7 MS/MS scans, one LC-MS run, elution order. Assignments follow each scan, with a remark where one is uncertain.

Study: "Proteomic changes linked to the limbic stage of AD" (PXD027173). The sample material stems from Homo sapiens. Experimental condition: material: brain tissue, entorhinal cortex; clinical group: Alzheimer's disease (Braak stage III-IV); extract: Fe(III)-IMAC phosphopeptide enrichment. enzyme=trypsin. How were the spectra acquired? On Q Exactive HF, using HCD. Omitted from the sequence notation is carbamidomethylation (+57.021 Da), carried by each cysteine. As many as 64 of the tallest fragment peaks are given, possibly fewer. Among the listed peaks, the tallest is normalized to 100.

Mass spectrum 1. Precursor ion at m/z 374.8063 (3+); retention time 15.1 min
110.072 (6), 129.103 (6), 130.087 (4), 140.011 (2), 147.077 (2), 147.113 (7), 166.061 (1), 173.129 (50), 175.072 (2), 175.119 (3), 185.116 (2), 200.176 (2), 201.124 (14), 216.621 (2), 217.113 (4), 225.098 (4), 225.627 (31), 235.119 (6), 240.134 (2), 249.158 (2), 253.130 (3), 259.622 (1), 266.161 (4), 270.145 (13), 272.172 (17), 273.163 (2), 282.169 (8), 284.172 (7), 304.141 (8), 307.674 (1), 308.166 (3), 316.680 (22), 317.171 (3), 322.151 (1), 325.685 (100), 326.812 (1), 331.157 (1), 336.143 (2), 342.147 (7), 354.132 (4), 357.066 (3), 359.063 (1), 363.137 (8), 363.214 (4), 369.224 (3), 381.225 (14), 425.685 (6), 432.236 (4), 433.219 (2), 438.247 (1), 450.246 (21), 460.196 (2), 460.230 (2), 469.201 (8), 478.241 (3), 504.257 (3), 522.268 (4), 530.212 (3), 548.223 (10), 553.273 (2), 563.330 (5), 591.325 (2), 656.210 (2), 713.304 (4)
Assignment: SSHCDS[Phospho]PPR
Confidence in the match: good, 90%
Backbone bonds with an ion: 4 of 8; Precursor neutral mass: 1121.397 Da
Peaks accounted for:
110.072 6 imm(H)
129.103 6 ?
130.087 4 ?
140.011 2 ?
147.077 2 a2
147.113 7 ?
166.061 1 ?
173.129 50 ?
175.072 2 b2
175.119 3 y1
185.116 2 y3^2
200.176 2 ?
201.124 14 ?
216.621 2 ?
217.113 4 ?
225.098 4 ?
225.627 31 ?
235.119 6 ?
240.134 2 ?
249.158 2 ?
253.130 3 ?
259.622 1 ?
266.161 4 ?
270.145 13 ?
272.172 17 y2
273.163 2 ?
282.169 8 ?
284.172 7 ?
304.141 8 ?
307.674 1 ?
308.166 3 ?
316.680 22 ?
317.171 3 ?
322.151 1 ?
325.685 100 ?
326.812 1 ?
331.157 1 ?
336.143 2 ?
342.147 7 p-H3PO4^3
354.132 4 ?
357.066 3 ?
359.063 1 ?
363.137 8 ?
363.214 4 ?
369.224 3 y3
381.225 14 ?
425.685 6 y7-H3PO4^2
432.236 4 ?
433.219 2 ?
438.247 1 y4-H3PO4
450.246 21 ?
460.196 2 ?
460.230 2 ?
469.201 8 y8-H3PO4^2
478.241 3 ?
504.257 3 ?
522.268 4 ?
530.212 3 ?
548.223 10 ?
553.273 2 y5-H3PO4
563.330 5 ?
591.325 2 ?
656.210 2 b6-H3PO4
713.304 4 y6-H3PO4

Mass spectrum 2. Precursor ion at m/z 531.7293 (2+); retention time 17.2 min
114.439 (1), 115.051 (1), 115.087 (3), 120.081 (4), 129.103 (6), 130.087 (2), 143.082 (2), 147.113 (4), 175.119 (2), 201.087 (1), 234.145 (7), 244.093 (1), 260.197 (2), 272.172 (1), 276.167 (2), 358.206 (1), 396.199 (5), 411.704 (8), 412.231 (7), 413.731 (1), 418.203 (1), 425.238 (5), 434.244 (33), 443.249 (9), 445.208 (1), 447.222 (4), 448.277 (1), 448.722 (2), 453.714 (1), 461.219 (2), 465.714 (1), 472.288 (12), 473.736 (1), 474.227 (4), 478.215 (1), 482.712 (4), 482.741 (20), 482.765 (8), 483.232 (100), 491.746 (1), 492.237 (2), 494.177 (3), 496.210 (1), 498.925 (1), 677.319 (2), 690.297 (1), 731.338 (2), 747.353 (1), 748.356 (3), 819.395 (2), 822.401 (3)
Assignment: AAFS[Phospho]KDESK
Confidence in the match: firm, 99%
Backbone bonds with an ion: 5 of 8; Precursor neutral mass: 1061.444 Da
Peaks accounted for:
114.439 1 ?
115.051 1 ?
115.087 3 a2
120.081 4 imm(F)
129.103 6 y1-H2O
130.087 2 y1-NH3
143.082 2 b2
147.113 4 y1
175.119 2 ?
201.087 1 ?
234.145 7 y2
244.093 1 ?
260.197 2 ?
272.172 1 ?
276.167 2 ?
358.206 1 ?
396.199 5 ?
411.704 8 y7-H3PO4^2
412.231 7 ?
413.731 1 ?
418.203 1 ?
425.238 5 ?
434.244 33 ?
443.249 9 ?
445.208 1 ?
447.222 4 y8-H3PO4^2
448.277 1 ?
448.722 2 ?
453.714 1 ?
461.219 2 ?
465.714 1 ?
472.288 12 ?
473.736 1 ?
474.227 4 ?
478.215 1 y4
482.712 4 ?
482.741 20 p-H3PO4^2
482.765 8 ?
483.232 100 ?
491.746 1 ?
492.237 2 ?
494.177 3 ?
496.210 1 y8^2
498.925 1 ?
677.319 2 ?
690.297 1 ?
731.338 2 b7-H3PO4
747.353 1 ?
748.356 3 ?
819.395 2 ?
822.401 3 y7-H3PO4

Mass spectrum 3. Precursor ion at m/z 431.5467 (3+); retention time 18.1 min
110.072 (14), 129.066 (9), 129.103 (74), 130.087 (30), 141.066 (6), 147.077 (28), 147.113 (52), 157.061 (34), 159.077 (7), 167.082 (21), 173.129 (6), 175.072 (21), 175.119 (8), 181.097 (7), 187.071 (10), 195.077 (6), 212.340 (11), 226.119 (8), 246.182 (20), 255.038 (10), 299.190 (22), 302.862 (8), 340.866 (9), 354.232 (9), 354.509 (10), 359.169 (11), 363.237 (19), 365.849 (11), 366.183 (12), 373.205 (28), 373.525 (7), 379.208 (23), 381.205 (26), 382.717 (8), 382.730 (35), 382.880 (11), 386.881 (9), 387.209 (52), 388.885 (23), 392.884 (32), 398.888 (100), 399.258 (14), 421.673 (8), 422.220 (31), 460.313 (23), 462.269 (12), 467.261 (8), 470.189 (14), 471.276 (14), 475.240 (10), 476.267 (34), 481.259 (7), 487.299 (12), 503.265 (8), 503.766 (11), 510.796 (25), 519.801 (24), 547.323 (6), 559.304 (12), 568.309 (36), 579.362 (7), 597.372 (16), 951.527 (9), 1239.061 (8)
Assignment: SS[Phospho]PTDKHTLVK
Confidence in the match: fair, 65%
Lower-ranked matches: S[Phospho]SPTDKHTLVK (speculative, 30%); SSPT[Phospho]DKHTLVK (speculative, 5%)
The doubt is over which residue is modified.
Precursor neutral mass: 1291.618 Da
Peaks accounted for, taking the likeliest candidate:
110.072 14 imm(H)
129.066 9 ?
129.103 74 y1-H2O
130.087 30 y1-NH3
141.066 6 ?
147.077 28 ?
147.113 52 y1
157.061 34 b2-H3PO4
159.077 7 ?
167.082 21 ?
173.129 6 ?
175.072 21 ?
175.119 8 ?
181.097 7 ?
187.071 10 ?
195.077 6 ?
212.340 11 ?
226.119 8 ?
246.182 20 y2
255.038 10 b2
299.190 22 y5^2
302.862 8 ?
340.866 9 ?
354.232 9 y6-H2O^2
354.509 10 ?
359.169 11 ?
363.237 19 y6^2
365.849 11 ?
366.183 12 ?
373.205 28 ?
373.525 7 ?
379.208 23 ?
381.205 26 ?
382.717 8 ?
382.730 35 ?
382.880 11 ?
386.881 9 ?
387.209 52 ?
388.885 23 ?
392.884 32 ?
398.888 100 p-H3PO4^3
399.258 14 ?
421.673 8 ?
422.220 31 ?
460.313 23 y4
462.269 12 y8-H2O^2
467.261 8 ?
470.189 14 b5-H3PO4
471.276 14 y8^2
475.240 10 b9-H3PO4^2
476.267 34 ?
481.259 7 ?
487.299 12 ?
503.265 8 ?
503.766 11 ?
510.796 25 y9-H2O^2
519.801 24 y9^2
547.323 6 ?
559.304 12 ?
568.309 36 ?
579.362 7 y5-H2O
597.372 16 y5
951.527 9 ?
1239.061 8 ?

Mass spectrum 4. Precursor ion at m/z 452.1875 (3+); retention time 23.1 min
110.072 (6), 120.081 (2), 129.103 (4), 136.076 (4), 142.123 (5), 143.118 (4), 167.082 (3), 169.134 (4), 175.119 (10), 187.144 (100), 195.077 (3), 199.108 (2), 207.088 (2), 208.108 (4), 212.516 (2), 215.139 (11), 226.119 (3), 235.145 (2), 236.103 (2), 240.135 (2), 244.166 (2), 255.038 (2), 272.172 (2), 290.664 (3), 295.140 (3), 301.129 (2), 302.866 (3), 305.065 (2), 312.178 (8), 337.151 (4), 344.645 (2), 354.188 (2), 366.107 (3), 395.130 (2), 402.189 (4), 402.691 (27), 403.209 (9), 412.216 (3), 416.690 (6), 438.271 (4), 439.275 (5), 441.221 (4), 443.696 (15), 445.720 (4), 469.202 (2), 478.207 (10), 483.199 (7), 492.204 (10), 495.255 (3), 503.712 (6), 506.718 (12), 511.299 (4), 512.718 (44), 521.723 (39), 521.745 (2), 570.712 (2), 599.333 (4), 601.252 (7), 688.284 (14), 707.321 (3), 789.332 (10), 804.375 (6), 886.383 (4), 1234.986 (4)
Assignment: TISS[Phospho]PTSCEHR
Confidence in the match: good, 95%
Backbone bonds with an ion: 8 of 10; Precursor neutral mass: 1353.541 Da
Peaks accounted for:
110.072 6 imm(H)
120.081 2 ?
129.103 4 ?
136.076 4 ?
142.123 5 ?
143.118 4 ?
167.082 3 ?
169.134 4 ?
175.119 10 y1
187.144 100 a2
195.077 3 ?
199.108 2 PT internal
207.088 2 ?
208.108 4 ?
212.516 2 ?
215.139 11 b2
226.119 3 ?
235.145 2 ?
236.103 2 ?
240.135 2 ?
244.166 2 ?
255.038 2 SS[Phospho] internal
272.172 2 ?
290.664 3 ?
295.140 3 ?
301.129 2 y4^2
302.866 3 ?
305.065 2 ?
312.178 8 y2
337.151 4 ?
344.645 2 y5^2
354.188 2 ?
366.107 3 S[Phospho]PT internal
395.130 2 ?
402.189 4 ?
402.691 27 ?
403.209 9 ?
412.216 3 ?
416.690 6 ?
438.271 4 ?
439.275 5 ?
441.221 4 y3
443.696 15 y7^2
445.720 4 ?
469.202 2 ?
478.207 10 y8-H3PO4^2
483.199 7 ?
492.204 10 ?
495.255 3 ?
503.712 6 ?
506.718 12 ?
511.299 4 ?
512.718 44 ?
521.723 39 y9-H3PO4^2
521.745 2 ?
570.712 2 y9^2
599.333 4 ?
601.252 7 y4
688.284 14 y5
707.321 3 ?
789.332 10 y6
804.375 6 ?
886.383 4 y7
1234.986 4 ?

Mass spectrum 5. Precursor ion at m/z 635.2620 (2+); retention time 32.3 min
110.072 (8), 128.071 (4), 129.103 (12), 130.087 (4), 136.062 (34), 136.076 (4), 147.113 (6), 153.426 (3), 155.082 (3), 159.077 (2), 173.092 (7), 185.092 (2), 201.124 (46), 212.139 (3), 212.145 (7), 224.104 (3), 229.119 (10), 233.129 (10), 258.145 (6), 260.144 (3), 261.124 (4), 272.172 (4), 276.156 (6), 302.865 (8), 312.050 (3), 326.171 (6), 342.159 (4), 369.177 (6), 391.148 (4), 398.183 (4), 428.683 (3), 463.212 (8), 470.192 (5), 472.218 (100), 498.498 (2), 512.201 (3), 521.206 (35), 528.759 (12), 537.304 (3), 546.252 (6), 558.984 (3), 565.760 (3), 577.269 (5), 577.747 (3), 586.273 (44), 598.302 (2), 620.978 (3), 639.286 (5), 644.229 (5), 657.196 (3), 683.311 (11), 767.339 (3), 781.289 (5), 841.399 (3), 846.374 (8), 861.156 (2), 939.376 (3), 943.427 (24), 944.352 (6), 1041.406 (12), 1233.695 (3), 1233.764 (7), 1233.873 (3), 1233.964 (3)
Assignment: DLPYHSNS[Phospho]EK
Confidence in the match: tentative, 60%
Lower-ranked matches: DLPYHS[Phospho]NSEK (tentative, 40%)
The doubt is over which residue is modified.
Precursor neutral mass: 1268.509 Da
Peaks accounted for, taking the likeliest candidate:
110.072 8 imm(H)
128.071 4 ?
129.103 12 y1-H2O
130.087 4 y1-NH3
136.062 34 ?
136.076 4 imm(Y)
147.113 6 y1
153.426 3 ?
155.082 3 ?
159.077 2 ?
173.092 7 ?
185.092 2 ?
201.124 46 a2
212.139 3 ?
212.145 7 ?
224.104 3 ?
229.119 10 b2
233.129 10 PY-CO internal
258.145 6 y2-H2O
260.144 3 ?
261.124 4 PY internal
272.172 4 ?
276.156 6 y2
302.865 8 ?
312.050 3 ?
326.171 6 b3
342.159 4 y6-H3PO4^2
369.177 6 ?
391.148 4 y6^2
398.183 4 PYH internal
428.683 3 ?
463.212 8 ?
470.192 5 ?
472.218 100 y8-H3PO4^2
498.498 2 ?
512.201 3 y8-H2O^2
521.206 35 y8^2
528.759 12 y9-H3PO4^2
537.304 3 ?
546.252 6 y5-H3PO4
558.984 3 ?
565.760 3 ?
577.269 5 ?
577.747 3 y9^2
586.273 44 p-H3PO4^2
598.302 2 ?
620.978 3 ?
639.286 5 ?
644.229 5 y5
657.196 3 ?
683.311 11 y6-H3PO4
767.339 3 ?
781.289 5 y6
841.399 3 ?
846.374 8 y7-H3PO4
861.156 2 ?
939.376 3 ?
943.427 24 y8-H3PO4
944.352 6 y7
1041.406 12 y8
1233.695 3 ?
1233.764 7 ?
1233.873 3 ?
1233.964 3 ?

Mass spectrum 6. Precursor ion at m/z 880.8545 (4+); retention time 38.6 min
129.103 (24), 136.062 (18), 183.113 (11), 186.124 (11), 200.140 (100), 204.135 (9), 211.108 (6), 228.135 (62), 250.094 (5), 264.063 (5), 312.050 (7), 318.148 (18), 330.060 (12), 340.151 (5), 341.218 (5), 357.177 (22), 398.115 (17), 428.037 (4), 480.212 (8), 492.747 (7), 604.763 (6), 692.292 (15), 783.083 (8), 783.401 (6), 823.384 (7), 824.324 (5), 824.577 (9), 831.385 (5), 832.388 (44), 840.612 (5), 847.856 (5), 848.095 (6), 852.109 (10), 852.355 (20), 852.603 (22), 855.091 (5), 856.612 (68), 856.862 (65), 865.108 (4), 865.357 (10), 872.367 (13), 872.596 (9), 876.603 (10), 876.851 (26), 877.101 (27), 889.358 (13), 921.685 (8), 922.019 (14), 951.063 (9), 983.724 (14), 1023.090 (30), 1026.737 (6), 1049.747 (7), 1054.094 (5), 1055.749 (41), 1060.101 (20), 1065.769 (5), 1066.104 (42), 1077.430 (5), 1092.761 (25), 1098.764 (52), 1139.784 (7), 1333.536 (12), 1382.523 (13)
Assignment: NLESEGKPEDEGS[Phospho]TEDEGKSDEEEKPDM[Oxidation]EGK
Confidence in the match: speculative, 20%
Lower-ranked matches: NLESEGKPEDEGSTEDEGKS[Phospho]DEEEKPDM[Oxidation]EGK (speculative, 15%); NLES[Phospho]EGKPEDEGSTEDEGKSDEEEKPDM[Oxidation]EGK (speculative, 15%); NLESEGKPEDEGST[Phospho]EDEGKSDEEEKPDM[Oxidation]EGK (speculative, 10%)
The doubt is over which residue is modified.
Precursor neutral mass: 3519.389 Da
Peaks accounted for, taking the likeliest candidate:
129.103 24 y1-H2O
136.062 18 ?
183.113 11 ?
186.124 11 y2-H2O
200.140 100 a2
204.135 9 y2
211.108 6 b2-NH3
228.135 62 b2
250.094 5 ?
264.063 5 ?
312.050 7 ?
318.148 18 ?
330.060 12 ?
340.151 5 b3-NH3
341.218 5 ?
357.177 22 b3
398.115 17 ?
428.037 4 ?
480.212 8 y4
492.747 7 ?
604.763 6 ?
692.292 15 y6
783.083 8 ?
783.401 6 ?
823.384 7 ?
824.324 5 ?
824.577 9 ?
831.385 5 ?
832.388 44 ?
840.612 5 ?
847.856 5 ?
848.095 6 ?
852.109 10 ?
852.355 20 ?
852.603 22 ?
855.091 5 ?
856.612 68 ?
856.862 65 ?
865.108 4 ?
865.357 10 ?
872.367 13 ?
872.596 9 ?
876.603 10 p-NH3^4
876.851 26 p-NH3^4 M+1
877.101 27 p-NH3^4 M+2
889.358 13 ?
921.685 8 y24^3
922.019 14 y24^3 M+1
951.063 9 ?
983.724 14 ?
1023.090 30 ?
1026.737 6 ?
1049.747 7 ?
1054.094 5 ?
1055.749 41 ?
1060.101 20 ?
1065.769 5 ?
1066.104 42 ?
1077.430 5 ?
1092.761 25 ?
1098.764 52 ?
1139.784 7 ?
1333.536 12 ?
1382.523 13 ?

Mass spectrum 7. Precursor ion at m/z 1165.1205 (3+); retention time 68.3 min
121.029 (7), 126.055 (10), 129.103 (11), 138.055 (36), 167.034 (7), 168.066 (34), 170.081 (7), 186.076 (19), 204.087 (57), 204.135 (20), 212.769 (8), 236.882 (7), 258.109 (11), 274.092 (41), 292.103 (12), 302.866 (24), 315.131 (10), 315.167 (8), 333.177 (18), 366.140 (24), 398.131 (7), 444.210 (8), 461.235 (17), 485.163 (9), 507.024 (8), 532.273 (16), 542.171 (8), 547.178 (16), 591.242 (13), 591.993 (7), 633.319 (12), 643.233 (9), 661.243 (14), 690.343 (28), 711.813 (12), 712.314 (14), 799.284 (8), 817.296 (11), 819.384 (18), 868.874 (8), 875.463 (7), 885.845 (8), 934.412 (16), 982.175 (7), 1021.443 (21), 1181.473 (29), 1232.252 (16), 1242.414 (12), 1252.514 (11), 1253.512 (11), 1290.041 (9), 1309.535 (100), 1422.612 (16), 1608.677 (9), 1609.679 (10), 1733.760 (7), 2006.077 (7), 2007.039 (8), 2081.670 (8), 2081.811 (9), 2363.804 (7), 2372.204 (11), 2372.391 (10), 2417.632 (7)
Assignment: EGGGDSSASS[Phospho]PTEEEQEQGEIGACSDEGTAQEGK
Confidence in the match: fair, 80%
Lower-ranked matches: EGGGDSSAS[Phospho]SPTEEEQEQGEIGACSDEGTAQEGK (speculative, 15%)
The doubt is over which residue is modified.
Precursor neutral mass: 3492.340 Da
Peaks accounted for, taking the likeliest candidate:
121.029 7 ?
126.055 10 ?
129.103 11 y1-H2O
138.055 36 ?
167.034 7 ?
168.066 34 ?
170.081 7 ?
186.076 19 ?
204.087 57 ?
204.135 20 y2
212.769 8 ?
236.882 7 ?
258.109 11 EQ internal
274.092 41 ?
292.103 12 ?
302.866 24 ?
315.131 10 EQG internal
315.167 8 y3-H2O
333.177 18 y3
366.140 24 ?
398.131 7 b5-H2O
444.210 8 y4-NH3
461.235 17 y4
485.163 9 b6-H2O
507.024 8 ?
532.273 16 y5
542.171 8 ?
547.178 16 ?
591.242 13 y11^2
591.993 7 ?
633.319 12 y6
643.233 9 b8-H2O
661.243 14 b8
690.343 28 y7
711.813 12 y14^2
712.314 14 y14^2 M+1
799.284 8 ?
817.296 11 b10-H3PO4
819.384 18 y8
868.874 8 y17^2
875.463 7 ?
885.845 8 ?
934.412 16 y9
982.175 7 ?
1021.443 21 y10
1181.473 29 y11
1232.252 16 ?
1242.414 12 b13
1252.514 11 y12
1253.512 11 y12 M+1
1290.041 9 y24^2
1309.535 100 y13
1422.612 16 y14
1608.677 9 y16
1609.679 10 y16 M+1
1733.760 7 ?
2006.077 7 ?
2007.039 8 ?
2081.670 8 ?
2081.811 9 ?
2363.804 7 ?
2372.204 11 ?
2372.391 10 ?
2417.632 7 ?